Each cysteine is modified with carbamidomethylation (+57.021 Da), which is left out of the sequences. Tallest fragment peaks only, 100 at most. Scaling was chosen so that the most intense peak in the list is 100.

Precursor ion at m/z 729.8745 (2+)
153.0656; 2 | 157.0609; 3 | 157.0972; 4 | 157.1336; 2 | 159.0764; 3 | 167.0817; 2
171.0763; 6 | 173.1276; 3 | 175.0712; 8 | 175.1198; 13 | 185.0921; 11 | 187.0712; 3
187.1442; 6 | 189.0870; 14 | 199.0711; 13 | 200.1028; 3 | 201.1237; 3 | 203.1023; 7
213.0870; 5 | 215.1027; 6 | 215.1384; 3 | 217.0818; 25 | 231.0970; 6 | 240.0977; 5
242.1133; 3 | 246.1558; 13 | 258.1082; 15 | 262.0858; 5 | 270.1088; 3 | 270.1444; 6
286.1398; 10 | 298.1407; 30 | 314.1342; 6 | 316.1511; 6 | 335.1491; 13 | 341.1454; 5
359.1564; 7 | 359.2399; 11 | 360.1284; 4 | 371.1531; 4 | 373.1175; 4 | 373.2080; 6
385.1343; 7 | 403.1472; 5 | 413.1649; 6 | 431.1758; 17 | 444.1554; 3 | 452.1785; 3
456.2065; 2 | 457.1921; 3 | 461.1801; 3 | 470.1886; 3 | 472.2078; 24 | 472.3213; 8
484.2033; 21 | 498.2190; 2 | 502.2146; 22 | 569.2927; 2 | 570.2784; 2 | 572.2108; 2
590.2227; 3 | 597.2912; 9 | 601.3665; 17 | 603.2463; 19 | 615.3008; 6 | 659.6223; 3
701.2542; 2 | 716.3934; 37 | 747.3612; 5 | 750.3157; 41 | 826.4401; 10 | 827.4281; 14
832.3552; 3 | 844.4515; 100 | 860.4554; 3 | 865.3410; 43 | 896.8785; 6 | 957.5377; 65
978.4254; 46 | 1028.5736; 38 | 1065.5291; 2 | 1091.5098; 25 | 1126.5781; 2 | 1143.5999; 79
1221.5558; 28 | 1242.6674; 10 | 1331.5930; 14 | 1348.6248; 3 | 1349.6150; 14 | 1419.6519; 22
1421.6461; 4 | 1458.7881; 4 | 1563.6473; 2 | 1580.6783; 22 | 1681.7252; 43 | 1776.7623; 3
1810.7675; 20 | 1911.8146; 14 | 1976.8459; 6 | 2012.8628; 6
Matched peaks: DA-28 internal = 159.08; TV-28 internal = 173.13; y1 = 175.12; DA internal = 187.07; a2 = 189.09; b2-18 = 199.07; TV internal = 201.12; VD internal = 215.10; b2 = 217.08; y2 = 246.16; VDA internal = 286.14; b3-18 = 298.14; b3 = 316.15; y3 = 359.24; b4-18 = 413.16; b4 = 431.18; y4 = 472.32; b5-18 = 484.20; b5 = 502.21; b6-18 = 597.29; y5 = 601.37; b6 = 615.30; y6 = 716.39; y7-18 = 826.44; y7-17 = 827.43; y7 = 844.45; y8 = 957.54; y9 = 1028.57; y10-17 = 1126.58; y10 = 1143.60; y11 = 1242.67
Likeliest peptide: DTVDAIQDELLAR [confident]
Modifications: none
Calculated mass: 1457.7362 Da
Error: -1.2 ppm
Backbone bonds with an ion: 11 of 12
Taxon: Nematostella vectensis
Precursor neutral mass: 1457.734 Da
Residues the ladder does not order: D1-T2

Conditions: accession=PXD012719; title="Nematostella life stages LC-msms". Sample source (organism): Nematostella vectensis. The enzyme used for digestion was trypsin. Instrument | Q Exactive. The software merged each recognised isotope cluster into one peak at charge 1.